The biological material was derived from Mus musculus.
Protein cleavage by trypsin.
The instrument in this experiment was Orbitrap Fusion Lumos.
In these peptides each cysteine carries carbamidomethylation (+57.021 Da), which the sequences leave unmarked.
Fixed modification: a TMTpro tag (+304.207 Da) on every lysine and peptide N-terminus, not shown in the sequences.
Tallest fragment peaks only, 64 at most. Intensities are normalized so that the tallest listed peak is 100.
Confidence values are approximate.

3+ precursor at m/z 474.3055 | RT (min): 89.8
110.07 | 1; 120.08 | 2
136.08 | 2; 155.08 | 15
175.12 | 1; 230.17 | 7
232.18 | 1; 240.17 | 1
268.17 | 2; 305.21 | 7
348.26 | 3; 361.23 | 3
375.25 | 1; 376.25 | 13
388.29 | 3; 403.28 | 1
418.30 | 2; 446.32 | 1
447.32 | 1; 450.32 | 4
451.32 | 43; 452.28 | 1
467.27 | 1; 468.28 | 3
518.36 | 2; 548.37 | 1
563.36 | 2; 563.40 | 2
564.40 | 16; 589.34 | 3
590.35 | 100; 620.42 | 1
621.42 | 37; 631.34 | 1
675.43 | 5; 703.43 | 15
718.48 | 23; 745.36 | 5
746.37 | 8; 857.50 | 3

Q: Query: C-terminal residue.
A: K, that is, lysine.

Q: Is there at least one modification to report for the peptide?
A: No modifications to list.

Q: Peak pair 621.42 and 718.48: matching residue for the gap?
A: Measured gap 97.06 versus residue mass 97.05: a match to proline (P).

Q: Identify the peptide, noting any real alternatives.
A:
  AVDIPGLK	very high, 99%

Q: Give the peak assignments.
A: 590.35: b3+; 451.32: y1+; 621.42: y3+; 718.48: y4+; 564.40: y2+; 155.08: int(PG); 703.43: b4+; 376.25: b1+; 305.21: whole tag; 675.43: a4+; 348.26: a1+; 857.50: b6+; 268.17: int(IPG); 447.32: a2+

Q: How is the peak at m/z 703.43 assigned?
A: The signal at m/z 703.43 corresponds to b4+, namely the first 4 residues (AVDI), charge 1+.

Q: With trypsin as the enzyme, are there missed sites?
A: There are none.